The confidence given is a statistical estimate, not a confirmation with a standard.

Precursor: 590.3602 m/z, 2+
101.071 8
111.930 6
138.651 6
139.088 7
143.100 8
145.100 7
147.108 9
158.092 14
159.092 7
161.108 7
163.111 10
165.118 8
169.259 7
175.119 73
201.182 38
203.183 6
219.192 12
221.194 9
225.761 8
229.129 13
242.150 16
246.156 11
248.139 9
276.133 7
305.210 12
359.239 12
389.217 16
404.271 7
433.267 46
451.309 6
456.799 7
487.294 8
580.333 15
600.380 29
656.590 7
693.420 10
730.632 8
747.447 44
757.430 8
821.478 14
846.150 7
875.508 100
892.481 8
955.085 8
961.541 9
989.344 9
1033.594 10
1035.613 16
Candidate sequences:
* [iTRAQ8plex]-QFLQIAR | about even, 50%
* [iTRAQ8plex]-QFIQLAR | about even, 50%
Observed mass: 1178.706 Da
Assigned peaks (first sequence):
175.119  y1
246.156  y2
359.239  y3
487.294  y4
600.380  y5
747.447  y6
433.267  b1
580.333  b2
693.420  b3
821.478  b4
158.092  y1-NH3
229.129  y2-NH3
242.150  internal LQ
389.217  internal FLQ
101.071  Imm-Q
305.210  tag ion

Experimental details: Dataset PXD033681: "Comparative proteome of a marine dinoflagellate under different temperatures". Origin (species): Prorocentrum donghaiense. Trizol protein extraction, reduction/alkylation, trypsin digestion, C18 desalting, iTRAQ 8-plex labelling, high-pH reversed-phase fractionation, nano-LC-MS/MS on a Q Exactive. Conditions of this sample: material: cells; medium: K medium in filtered seawater (30 psu); itraq mix: 19, 22, 25 and 28 °C, two biological replicates each. Digestion was done with trypsin. Fragment spectra were generated by HCD and measured on Q Exactive.